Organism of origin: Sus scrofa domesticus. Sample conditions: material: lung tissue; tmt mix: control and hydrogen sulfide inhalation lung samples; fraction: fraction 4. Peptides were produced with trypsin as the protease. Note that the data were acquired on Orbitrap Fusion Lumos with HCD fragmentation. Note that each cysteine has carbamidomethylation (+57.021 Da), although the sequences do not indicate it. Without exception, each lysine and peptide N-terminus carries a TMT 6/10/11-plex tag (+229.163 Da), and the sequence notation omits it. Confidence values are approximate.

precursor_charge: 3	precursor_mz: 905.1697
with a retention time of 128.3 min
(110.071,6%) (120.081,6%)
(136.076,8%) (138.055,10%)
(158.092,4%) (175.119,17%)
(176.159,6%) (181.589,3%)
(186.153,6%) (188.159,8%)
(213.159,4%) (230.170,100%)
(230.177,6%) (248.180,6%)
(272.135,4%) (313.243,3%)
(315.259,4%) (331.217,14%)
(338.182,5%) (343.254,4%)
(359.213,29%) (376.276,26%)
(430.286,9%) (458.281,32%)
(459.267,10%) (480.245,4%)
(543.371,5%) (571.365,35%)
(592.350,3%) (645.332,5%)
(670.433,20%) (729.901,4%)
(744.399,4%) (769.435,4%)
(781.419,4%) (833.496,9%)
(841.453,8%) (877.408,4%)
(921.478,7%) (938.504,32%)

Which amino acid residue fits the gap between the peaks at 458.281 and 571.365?
gap=113.084; residue=leucine or isoleucine (L/I); residue mass=113.084

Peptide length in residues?
It has 20 residues.

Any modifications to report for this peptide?
No modification to report.

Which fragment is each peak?
y1 175.119
y4 459.267
y6 645.332
y7 744.399
y8 841.453
y9 938.504
y12(2+) 769.435
b1 359.213
b2 458.281
b3 571.365
b4 670.433
b5 833.496
y1-17 158.092
y2-17 272.135
y9-17 921.478
a1 331.217
a2 430.286
a3 543.371
internal VI 213.159
internal PPVGE 480.245
immonium Y 136.076
whole tag 230.170

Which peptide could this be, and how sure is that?
EVIVYLDDNQKPPVGEGLNR
How sure: very high

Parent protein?
Nuclear pore complex protein Nup98-Nup96 (A0A480LXH8), residues 798 to 817; it is shared, with other genes numbering 18.